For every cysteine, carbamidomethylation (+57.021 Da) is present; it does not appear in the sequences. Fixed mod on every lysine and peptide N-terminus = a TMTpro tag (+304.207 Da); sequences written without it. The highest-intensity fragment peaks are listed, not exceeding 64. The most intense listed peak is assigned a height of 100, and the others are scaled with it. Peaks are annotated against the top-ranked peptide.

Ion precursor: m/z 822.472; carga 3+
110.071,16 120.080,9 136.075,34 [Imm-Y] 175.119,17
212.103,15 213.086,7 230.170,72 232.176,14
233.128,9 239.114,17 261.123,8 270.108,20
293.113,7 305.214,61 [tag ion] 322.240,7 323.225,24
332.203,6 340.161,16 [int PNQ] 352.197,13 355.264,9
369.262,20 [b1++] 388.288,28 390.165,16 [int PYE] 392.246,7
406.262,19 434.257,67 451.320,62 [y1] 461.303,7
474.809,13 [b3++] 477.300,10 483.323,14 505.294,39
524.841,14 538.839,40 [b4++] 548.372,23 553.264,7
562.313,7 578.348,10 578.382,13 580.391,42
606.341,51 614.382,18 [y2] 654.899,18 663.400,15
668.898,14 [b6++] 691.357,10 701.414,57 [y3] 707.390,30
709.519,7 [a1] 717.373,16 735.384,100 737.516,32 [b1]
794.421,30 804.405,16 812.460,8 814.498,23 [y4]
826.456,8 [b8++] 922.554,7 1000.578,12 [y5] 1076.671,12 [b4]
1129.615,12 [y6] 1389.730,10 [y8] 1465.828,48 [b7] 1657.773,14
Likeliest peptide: KPNQPYEWISYK (confident)
Mods: only the fixed ones | Theoretical neutral mass: 2464.3936 Da | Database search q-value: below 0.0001 | Protein's organism: Mus musculus | Measured neutral mass: 2464.394 Da | Residues the ladder does not order: P2-N3, P5-Y6

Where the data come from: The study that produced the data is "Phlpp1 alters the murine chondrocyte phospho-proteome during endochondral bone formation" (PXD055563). The sample was sourced from Mus musculus. The sample: material: chondrocytes; extract: total protein (unenriched); fraction: 05. The digest was prepared with trypsin. Spectrometer: Orbitrap Fusion Lumos.